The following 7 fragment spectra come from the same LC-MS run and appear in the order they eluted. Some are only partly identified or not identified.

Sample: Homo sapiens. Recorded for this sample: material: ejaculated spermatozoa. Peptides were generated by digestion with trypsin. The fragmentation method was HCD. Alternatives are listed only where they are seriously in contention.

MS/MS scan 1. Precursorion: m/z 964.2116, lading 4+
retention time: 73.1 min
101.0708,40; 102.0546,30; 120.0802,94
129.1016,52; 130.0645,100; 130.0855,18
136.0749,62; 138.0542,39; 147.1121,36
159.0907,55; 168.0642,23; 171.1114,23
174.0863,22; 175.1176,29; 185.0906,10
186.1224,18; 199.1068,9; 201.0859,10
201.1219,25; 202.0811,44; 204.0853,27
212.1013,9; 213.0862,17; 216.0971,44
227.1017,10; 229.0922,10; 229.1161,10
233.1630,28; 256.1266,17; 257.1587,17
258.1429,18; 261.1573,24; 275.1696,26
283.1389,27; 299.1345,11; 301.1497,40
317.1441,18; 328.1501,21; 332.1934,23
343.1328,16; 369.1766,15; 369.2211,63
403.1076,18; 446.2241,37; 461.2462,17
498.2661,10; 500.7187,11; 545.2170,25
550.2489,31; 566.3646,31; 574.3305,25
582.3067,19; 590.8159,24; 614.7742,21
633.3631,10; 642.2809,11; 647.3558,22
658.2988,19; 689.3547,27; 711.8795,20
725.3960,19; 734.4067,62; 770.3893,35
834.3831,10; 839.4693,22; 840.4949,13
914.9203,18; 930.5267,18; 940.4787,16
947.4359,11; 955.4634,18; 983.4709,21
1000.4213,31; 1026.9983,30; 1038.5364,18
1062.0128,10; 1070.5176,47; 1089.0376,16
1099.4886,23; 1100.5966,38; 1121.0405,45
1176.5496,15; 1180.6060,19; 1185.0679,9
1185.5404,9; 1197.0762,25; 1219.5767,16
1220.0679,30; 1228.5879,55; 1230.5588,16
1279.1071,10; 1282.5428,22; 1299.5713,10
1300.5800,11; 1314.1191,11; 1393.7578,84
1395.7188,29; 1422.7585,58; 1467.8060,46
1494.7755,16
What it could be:
#1 NSVDELNNNVEAVSQTSSSSFQYM(+15.99)YLLKDLWQK - 99%
Peak annotations: 120.08 -> immonium F, 136.07 -> immonium Y, 159.09 -> immonium W, 1228.59 -> y20++, 129.10 -> y1-H2O+, 1070.52 -> y17++, 1121.04 -> y18++, 202.08 -> b2+, 301.15 -> b3+, 101.07 -> immonium Q, 147.11 -> y1+, 1000.42 -> b9+, 102.05 -> immonium E, 1027.00 -> y16++, 1220.07 -> y20-NH3++, 689.35 -> y5+, 283.14 -> b3-H2O+, 275.17 -> y2+, 545.22 -> b5+, 574.33 -> y4+, 1099.49 -> b10+, 1282.54 -> b12-NH3+, 174.09 -> a2+, 658.30 -> b6+, 258.14 -> y2-NH3+, 317.14 -> SQT internal, 130.09 -> y1-NH3+, 930.53 -> y7+, 257.16 -> y2-H2O+, 461.25 -> y3+, 1219.58 -> y20-H2O++, 1089.04 -> y18-CH4SO++, 343.13 -> NNN internal, 1176.55 -> y19-NH3++, 299.13 -> SQT-H2O internal, 1300.58 -> b12+ 13C, 1299.57 -> b12+, 1062.01 -> y17-NH3++, 1185.07 -> y19++

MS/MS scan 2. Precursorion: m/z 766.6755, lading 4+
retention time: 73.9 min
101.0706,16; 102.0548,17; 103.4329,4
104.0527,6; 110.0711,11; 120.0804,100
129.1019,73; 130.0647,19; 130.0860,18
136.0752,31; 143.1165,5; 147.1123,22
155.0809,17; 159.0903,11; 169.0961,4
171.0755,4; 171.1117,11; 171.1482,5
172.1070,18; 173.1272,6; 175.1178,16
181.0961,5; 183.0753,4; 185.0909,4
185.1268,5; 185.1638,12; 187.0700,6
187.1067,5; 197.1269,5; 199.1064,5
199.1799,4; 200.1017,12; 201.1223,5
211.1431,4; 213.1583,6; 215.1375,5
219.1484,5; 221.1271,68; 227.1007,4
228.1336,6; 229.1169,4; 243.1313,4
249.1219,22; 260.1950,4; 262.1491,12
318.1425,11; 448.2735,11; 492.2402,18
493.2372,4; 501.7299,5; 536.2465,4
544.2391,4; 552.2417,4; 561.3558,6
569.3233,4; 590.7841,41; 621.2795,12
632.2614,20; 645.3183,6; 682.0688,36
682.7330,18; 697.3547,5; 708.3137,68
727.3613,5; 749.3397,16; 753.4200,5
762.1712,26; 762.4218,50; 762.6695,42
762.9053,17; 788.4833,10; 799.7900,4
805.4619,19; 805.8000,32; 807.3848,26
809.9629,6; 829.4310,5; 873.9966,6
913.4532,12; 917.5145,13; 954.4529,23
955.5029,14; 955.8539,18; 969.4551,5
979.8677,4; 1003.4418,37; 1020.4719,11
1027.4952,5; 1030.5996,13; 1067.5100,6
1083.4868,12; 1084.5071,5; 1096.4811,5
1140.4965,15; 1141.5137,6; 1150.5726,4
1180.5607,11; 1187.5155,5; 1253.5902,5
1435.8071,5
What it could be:
#1 QASFTDVRDPSLKLAEFKLENIISTLK - 99%
Peak annotations: 120.08 -> immonium F, 129.10 -> y1-H2O+, 762.42 -> prec-NH3++++, 762.67 -> prec-NH3++++ 13C, 1003.44 -> b9-NH3+, 682.07 -> y18+++, 805.80 -> y21+++ 13C, 762.17 -> prec-H2O++++, 147.11 -> y1+, 632.26 -> b6-H2O+, 805.46 -> y21+++, 130.09 -> y1-NH3+, 172.11 -> a2+, 102.05 -> immonium E, 749.34 -> b7+, 101.07 -> a1+, 917.51 -> y8+, 1030.60 -> y9+, 200.10 -> b2+, 448.27 -> y4+, 1020.47 -> b9+, 788.48 -> y7+, 561.36 -> y5+, 809.96 -> y14++, 1187.52 -> b11-NH3+, 753.42 -> y13++, 501.73 -> b9-H2O++, 183.08 -> b2-NH3+, 260.20 -> y2+

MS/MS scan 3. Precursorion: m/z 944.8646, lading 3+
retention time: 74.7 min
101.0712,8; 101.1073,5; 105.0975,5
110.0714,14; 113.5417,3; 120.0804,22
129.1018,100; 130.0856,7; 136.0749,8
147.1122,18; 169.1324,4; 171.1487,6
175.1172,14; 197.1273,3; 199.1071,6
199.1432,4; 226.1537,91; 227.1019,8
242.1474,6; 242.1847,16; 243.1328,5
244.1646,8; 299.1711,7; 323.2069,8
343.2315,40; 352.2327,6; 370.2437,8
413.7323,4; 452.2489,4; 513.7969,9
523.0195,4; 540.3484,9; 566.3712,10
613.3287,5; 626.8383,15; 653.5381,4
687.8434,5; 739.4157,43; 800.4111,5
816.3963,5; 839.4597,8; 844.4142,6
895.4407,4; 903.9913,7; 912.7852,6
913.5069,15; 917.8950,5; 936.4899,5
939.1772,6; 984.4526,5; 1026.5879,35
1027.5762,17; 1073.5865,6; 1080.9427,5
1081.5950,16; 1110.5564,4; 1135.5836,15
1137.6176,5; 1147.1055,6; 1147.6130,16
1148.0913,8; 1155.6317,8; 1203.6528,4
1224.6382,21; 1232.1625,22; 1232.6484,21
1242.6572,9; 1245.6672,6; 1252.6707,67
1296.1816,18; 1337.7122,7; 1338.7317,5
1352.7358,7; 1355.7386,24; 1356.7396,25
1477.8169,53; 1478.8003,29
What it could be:
#1 KLQGIMELIESIPKPEPVTEVSAPVK - 99%
Peak annotations: 129.10 -> y1-H2O+, 226.15 -> PK internal, 1252.67 -> y12+, 1477.82 -> y14+, 739.42 -> y14++, 343.23 -> y3+, 1026.59 -> b9+, 1356.74 -> b12+ 13C, 1355.74 -> b12+, 1232.16 -> y23++, 1224.64 -> b11-H2O+, 1296.18 -> y24++, 147.11 -> y1+, 242.18 -> b2+, 1147.61 -> y21++ 13C, 1081.60 -> y20++, 913.51 -> b8+, 626.84 -> y12++, 513.80 -> b9++, 1242.66 -> b11+, 540.35 -> b5+, 227.10 -> PE internal, 1155.63 -> b10+, 101.07 -> immonium Q, 839.46 -> y16++, 370.24 -> b3+, 323.21 -> PKP internal, 299.17 -> LQG internal, 130.09 -> y1-NH3+, 1352.74 -> y25++, 903.99 -> b16++, 1337.71 -> b12-H2O+, 1147.11 -> y21++, 242.15 -> y5-H2O++, 939.18 -> prec-NH3+++, 352.23 -> b3-H2O+, 199.11 -> PE-CO internal, 1245.67 -> b23++, 800.41 -> b7+, 1338.73 -> b12-NH3+, 613.33 -> b11-NH3++, 1137.62 -> b10-H2O+, 243.13 -> EL internal, 101.11 -> a1+, 1203.65 -> y22++, 452.25 -> PKPE internal, 169.13 -> PV-CO internal, 197.13 -> PV internal

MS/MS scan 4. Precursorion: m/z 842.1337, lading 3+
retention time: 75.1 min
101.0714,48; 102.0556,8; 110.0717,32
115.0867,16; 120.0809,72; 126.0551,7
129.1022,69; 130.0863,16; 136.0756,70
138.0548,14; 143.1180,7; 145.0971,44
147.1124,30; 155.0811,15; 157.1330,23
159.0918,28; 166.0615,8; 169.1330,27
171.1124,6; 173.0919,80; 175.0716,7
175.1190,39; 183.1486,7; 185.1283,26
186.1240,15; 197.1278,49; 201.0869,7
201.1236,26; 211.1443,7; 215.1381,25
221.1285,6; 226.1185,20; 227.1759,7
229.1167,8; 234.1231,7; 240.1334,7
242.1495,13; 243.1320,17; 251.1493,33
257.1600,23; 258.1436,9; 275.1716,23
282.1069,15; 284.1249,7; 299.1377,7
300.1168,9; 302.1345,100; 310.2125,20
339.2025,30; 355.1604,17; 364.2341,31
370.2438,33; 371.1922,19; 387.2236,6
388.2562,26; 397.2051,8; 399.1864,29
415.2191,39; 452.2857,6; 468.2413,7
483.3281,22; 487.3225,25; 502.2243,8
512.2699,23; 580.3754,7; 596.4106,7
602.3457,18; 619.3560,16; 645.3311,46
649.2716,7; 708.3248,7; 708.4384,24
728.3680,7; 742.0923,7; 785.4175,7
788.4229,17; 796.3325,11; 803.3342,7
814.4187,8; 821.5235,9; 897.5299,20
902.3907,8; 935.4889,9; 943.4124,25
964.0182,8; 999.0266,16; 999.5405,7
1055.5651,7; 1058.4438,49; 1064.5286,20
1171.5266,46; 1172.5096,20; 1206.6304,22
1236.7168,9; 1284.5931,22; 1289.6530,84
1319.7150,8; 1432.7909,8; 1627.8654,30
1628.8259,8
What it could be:
#1 TAEILAGKLPLQPQEFWDVIQK - 99%
Peak annotations: 302.13 -> b3+, 1289.65 -> y10+, 173.09 -> b2+, 120.08 -> immonium F, 129.10 -> y1-H2O+, 101.07 -> immonium Q, 645.33 -> y10++, 145.10 -> a2+, 415.22 -> b4+, 370.24 -> y3-H2O+, 147.11 -> y1+, 339.20 -> PLQ internal, 1627.87 -> y13+, 159.09 -> immonium W, 388.26 -> y3+, 487.32 -> y4+, 257.16 -> y2-H2O+, 275.17 -> y2+, 1064.53 -> y8+, 897.53 -> b9+, 602.35 -> y5+, 788.42 -> y6+, 355.16 -> PQE internal, 130.09 -> y1-NH3+, 999.03 -> y17++, 155.08 -> b2-H2O+, 242.15 -> LAG internal, 935.49 -> y7+, 258.14 -> y2-NH3+, 102.06 -> immonium E, 397.21 -> b4-H2O+, 814.42 -> y13++, 803.33 -> PQEFWD internal, 284.12 -> b3-H2O+, 387.22 -> a4+, 452.29 -> LPLQ internal

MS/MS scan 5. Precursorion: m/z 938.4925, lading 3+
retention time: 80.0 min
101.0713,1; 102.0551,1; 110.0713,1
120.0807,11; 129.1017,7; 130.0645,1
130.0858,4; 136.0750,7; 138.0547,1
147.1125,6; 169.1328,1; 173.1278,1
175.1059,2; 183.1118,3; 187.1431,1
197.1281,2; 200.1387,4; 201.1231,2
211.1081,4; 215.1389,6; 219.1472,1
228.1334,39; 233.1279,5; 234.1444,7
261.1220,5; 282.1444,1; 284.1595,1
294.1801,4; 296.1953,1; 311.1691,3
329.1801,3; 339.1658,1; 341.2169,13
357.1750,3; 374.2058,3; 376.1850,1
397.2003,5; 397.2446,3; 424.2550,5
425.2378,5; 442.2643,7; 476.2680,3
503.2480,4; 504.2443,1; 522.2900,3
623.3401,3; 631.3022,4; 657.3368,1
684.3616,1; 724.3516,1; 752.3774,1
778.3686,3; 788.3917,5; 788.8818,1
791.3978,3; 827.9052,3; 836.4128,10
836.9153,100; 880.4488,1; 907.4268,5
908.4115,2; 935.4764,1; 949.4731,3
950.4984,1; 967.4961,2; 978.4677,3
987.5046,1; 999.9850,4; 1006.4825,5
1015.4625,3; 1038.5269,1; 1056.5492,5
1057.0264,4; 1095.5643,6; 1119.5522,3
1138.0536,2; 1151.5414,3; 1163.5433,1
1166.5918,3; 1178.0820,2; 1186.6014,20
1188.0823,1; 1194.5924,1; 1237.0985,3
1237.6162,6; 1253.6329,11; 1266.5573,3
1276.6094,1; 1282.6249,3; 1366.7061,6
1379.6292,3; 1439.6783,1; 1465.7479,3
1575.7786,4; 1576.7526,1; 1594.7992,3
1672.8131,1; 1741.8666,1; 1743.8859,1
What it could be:
#1 LNLTPYLEQFEVISAGASKEFSLEK - 99%
Peak annotations: 228.13 -> b2+, 1186.60 -> y21++, 341.22 -> b3+, 1253.63 -> y12+, 120.08 -> immonium F, 136.08 -> immonium Y, 442.26 -> b4+, 129.10 -> y1-H2O+, 1095.56 -> y10+, 147.11 -> y1+, 1366.71 -> y13+, 424.26 -> b4-H2O+, 1056.55 -> y19++, 425.24 -> b4-NH3+, 211.11 -> b2-NH3+, 130.09 -> y1-NH3+, 200.14 -> a2+, 631.30 -> PYLEQ internal, 503.25 -> PYLE internal, 999.99 -> y18++, 1166.59 -> y11+, 476.27 -> y4+, 1237.10 -> y22++, 374.21 -> PYL internal, 1594.80 -> y15+, 329.18 -> NLT internal, 522.29 -> b5-NH3+, 623.34 -> y5+, 311.17 -> NLT-H2O internal, 778.37 -> PYLEQF internal, 967.50 -> y8+, 1138.05 -> y20++, 1178.08 -> y21-NH3++, 1038.53 -> y9+, 1741.87 -> y16+, 376.19 -> FEV internal, 935.48 -> y17++, 102.06 -> immonium E, 504.24 -> QFEV internal, 752.38 -> y6+, 101.07 -> immonium Q, 684.36 -> b6-H2O+

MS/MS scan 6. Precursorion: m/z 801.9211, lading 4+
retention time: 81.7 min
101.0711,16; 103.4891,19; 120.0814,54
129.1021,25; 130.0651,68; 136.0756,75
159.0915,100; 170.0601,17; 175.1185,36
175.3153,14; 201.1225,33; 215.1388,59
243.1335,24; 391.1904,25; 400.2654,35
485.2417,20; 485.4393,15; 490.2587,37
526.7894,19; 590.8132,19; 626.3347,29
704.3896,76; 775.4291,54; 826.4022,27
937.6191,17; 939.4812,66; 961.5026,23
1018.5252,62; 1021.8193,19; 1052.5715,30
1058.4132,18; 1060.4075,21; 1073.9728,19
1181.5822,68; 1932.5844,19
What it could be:
#1 VRPQSEELLQALSVADTSVYGWATLVSER - 90%
Peak annotations: 159.09 -> immonium W, 704.39 -> y6+, 136.08 -> immonium Y, 1181.58 -> y10+, 939.48 -> b8+, 1018.53 -> y9+, 215.14 -> TL internal, 775.43 -> y7+, 490.26 -> y4+, 175.12 -> y1+, 201.12 -> LS internal, 1052.57 -> b9+, 626.33 -> b11++, 826.40 -> b7+, 391.19 -> y3+, 243.13 -> EL internal, 961.50 -> y8+, 590.81 -> b10++, 526.79 -> b9++, 101.07 -> immonium Q

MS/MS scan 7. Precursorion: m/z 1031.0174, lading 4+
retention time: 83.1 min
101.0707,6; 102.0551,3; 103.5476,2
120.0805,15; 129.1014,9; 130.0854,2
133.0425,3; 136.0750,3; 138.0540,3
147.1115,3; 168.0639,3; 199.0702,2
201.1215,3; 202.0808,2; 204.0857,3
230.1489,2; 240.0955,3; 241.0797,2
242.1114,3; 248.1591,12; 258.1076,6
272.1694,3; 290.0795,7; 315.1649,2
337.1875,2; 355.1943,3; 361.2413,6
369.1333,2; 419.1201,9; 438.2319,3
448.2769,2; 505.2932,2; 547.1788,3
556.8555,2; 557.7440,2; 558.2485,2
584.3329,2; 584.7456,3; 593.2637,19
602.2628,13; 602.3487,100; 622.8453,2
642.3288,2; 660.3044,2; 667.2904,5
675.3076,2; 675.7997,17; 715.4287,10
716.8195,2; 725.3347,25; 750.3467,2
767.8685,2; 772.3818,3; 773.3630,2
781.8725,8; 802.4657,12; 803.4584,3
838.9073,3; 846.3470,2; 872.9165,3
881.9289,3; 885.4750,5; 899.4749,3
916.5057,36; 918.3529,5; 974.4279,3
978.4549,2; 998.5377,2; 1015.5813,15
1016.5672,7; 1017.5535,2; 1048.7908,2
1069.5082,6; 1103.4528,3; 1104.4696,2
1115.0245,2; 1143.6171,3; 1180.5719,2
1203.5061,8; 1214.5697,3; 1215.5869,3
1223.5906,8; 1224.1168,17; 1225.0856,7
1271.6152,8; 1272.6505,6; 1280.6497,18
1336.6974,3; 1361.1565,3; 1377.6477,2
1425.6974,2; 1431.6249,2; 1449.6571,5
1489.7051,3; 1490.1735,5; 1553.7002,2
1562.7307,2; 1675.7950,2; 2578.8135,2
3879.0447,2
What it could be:
#1 N(+0.98)NNEKDMALTAFVLISLQEAKDIC(+57.02)EEQVNSLPGSITK - 40%
#2 NN(+0.98)NEKDMALTAFVLISLQEAKDIC(+57.02)EEQVNSLPGSITK - 35%
#3 NNN(+0.98)EKDMALTAFVLISLQEAKDIC(+57.02)EEQVNSLPGSITK - 25%
The doubt is over which residue is modified.
Peak annotations (best match): 602.35 -> y6+, 916.51 -> y9+, 725.33 -> b13++, 593.26 -> b11-H2O++, 1280.65 -> b23++, 675.80 -> b12++, 1224.12 -> b22++, 120.08 -> immonium F, 1015.58 -> y10+, 602.26 -> b11++, 802.47 -> y8+, 248.16 -> y2+, 715.43 -> y7+, 419.12 -> C(+57.02)EE internal, 129.10 -> y1-H2O+, 1223.59 -> y22++, 1203.51 -> b11+, 781.87 -> b14++, 1271.62 -> y23-NH3++, 290.08 -> C(+57.02)E internal, 101.07 -> immonium Q, 1272.65 -> y12+, 258.11 -> QE internal, 361.24 -> y3+, 667.29 -> b12-NH3++, 918.35 -> b8+, 1449.66 -> b13+, 240.10 -> QE-H2O internal, 547.18 -> C(+57.02)EEQ internal, 1143.62 -> y11+, 133.04 -> immonium C(cam), 899.47 -> y9-NH3+, 355.19 -> SLPG internal, 147.11 -> y1+, 881.93 -> b16++, 872.92 -> b16-H2O++, 201.12 -> IS internal, 1336.70 -> y24++, 1215.59 -> b22-NH3++, 772.38 -> y14-H2O++, 102.06 -> immonium E, 1489.71 -> b26++, 242.11 -> PGS internal, 773.36 -> b14-NH3++, 1431.62 -> b13-H2O+, 1675.80 -> b15+, 1562.73 -> b14+, 315.16 -> AKD internal, 584.33 -> y6-H2O+, 130.09 -> y1-NH3+, 1115.02 -> y20-NH3++, 505.29 -> y5+, 1553.70 -> b27++, 448.28 -> y4+, 998.54 -> y10-NH3+, 230.15 -> y2-H2O+, 202.08 -> a2+, 716.82 -> b13-NH3++, 558.25 -> b10-H2O++ 13C, 557.74 -> b10-H2O++